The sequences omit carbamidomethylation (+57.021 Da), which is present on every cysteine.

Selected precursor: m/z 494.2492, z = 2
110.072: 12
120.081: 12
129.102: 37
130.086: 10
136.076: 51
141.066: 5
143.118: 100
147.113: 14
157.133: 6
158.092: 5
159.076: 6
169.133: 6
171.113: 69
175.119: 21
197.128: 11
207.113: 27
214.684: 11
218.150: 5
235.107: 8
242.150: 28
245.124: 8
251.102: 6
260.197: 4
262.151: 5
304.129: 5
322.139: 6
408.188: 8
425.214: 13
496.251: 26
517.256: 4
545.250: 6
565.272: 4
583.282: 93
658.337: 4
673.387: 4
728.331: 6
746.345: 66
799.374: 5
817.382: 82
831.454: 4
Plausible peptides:
1. GLAYSAYSR, probability 99%
Modified residues: none | Molecular formula: C44H66N12O14 | Monoisotopic mass: 986.4821 Da | Intensity explained: 81% | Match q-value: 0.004 | Precursor neutral mass: 986.484 Da | Order not fixed by the main ion series: G1-L2
Peak assignments:
| m/z | ion |
|---|---|
| 136.076 | imm. Y |
| 141.066 | SA-H2O internal |
| 143.118 | a2+ |
| 158.092 | y1-NH3+ |
| 159.076 | SA internal |
| 171.113 | b2+ |
| 175.119 | y1+ |
| 207.113 | AY-CO internal |
| 235.107 | AY internal |
| 242.150 | b3+ |
| 245.124 | y2-NH3+ |
| 251.102 | YS internal |
| 262.151 | y2+ |
| 304.129 | AYS-H2O internal |
| 322.139 | AYS internal |
| 408.188 | y3-NH3+ |
| 425.214 | y3+ |
| 496.251 | y4+ |
| 565.272 | y5-H2O+ |
| 583.282 | y5+ |
| 728.331 | y6-H2O+ |
| 746.345 | y6+ |
| 799.374 | y7-H2O+ |
| 817.382 | y7+ |

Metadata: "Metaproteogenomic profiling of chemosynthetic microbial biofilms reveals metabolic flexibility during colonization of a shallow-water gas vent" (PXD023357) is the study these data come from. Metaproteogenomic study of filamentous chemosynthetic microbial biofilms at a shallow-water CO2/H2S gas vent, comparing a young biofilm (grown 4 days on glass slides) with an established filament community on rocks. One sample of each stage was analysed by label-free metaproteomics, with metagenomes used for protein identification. Conditions of this sample: organism: microbial mat metagenome (Epsilon- and Gammaproteobacteria); material: filamentous microbial biofilm; setting: shallow-water marine gas vent, about 3 m depth; extract: total protein, Laemmli buffer and urea, in-gel trypsin digest; method: label-free nanoLC-MS/MS, C18, Q Exactive HF, data-dependent acquisition. For digestion, trypsin was used.